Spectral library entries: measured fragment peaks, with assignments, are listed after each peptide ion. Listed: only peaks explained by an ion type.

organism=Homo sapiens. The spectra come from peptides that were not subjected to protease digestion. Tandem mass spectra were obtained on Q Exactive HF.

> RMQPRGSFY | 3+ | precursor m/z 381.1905
84.045 2 immonium Q-NH3
120.081 14 immonium F
136.076 39 immonium Y
182.082 15 y1
288.149 1 b2
416.207 2 b3
669.359 3 b5
709.357 1 b6-NH3
785.420 22 a7
795.406 4 b7-H2O
796.388 2 b7-NH3
813.413 25 b7
932.489 100 a8
960.484 11 b8
Confidence: confident, 99%